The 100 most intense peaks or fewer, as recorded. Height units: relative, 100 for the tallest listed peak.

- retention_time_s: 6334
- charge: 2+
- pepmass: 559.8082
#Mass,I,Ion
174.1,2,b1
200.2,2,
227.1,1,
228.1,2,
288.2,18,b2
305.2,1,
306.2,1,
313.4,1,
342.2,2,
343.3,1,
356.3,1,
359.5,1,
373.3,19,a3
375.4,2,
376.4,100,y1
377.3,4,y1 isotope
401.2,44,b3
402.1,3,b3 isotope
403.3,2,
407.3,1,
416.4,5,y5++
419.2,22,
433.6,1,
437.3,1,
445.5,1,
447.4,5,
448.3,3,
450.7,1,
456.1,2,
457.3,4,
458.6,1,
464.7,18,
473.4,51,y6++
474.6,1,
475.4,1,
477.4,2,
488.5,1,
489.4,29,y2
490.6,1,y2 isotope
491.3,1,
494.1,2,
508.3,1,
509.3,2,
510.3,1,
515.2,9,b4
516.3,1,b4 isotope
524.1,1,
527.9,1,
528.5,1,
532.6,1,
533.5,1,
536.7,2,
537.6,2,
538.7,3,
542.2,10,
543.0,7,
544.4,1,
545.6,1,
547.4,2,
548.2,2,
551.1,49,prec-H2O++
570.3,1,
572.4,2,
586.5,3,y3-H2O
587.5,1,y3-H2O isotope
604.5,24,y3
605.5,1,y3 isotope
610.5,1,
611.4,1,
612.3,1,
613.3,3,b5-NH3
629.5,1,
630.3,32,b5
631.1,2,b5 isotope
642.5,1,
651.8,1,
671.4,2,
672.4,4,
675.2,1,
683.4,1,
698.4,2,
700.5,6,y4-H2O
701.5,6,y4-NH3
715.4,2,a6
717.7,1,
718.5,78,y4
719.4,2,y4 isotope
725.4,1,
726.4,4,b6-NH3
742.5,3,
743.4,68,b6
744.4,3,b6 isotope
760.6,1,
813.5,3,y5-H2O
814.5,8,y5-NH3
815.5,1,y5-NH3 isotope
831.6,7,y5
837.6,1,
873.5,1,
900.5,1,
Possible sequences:
1) (ac)-MNINDLK(tmt) (almost certain)
Modified residues: acetylation on the N-terminus and a TMT 6/10/11-plex tag on K7
Molecular formula: C45[13C]4H84N11[15N]O15S
Theoretical neutral mass: 1117.6004 Da
Cleavages seen: 6 of 6
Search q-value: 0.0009
From protein: UDP-N-acetylhexosamine pyrophosphorylase (UAP1, Q16222)

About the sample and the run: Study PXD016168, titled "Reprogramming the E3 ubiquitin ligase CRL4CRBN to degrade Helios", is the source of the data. Origin (species): Homo sapiens. The sample: run type: fraction series; strain: Jurkat; material: cells; health: T-cell acute lymphoblastic leukemia cell line; time: 4 hours; tmt channels: vehicle (DMSO) x3, ALV1 1 µM, ALV2 1 µM; fraction: 23. Protease for the digest: trypsin. Fragmentation was carried out by CID, with Orbitrap Fusion Lumos as the instrument. Low-resolution MS/MS; allow 0.5 m/z on fragment masses.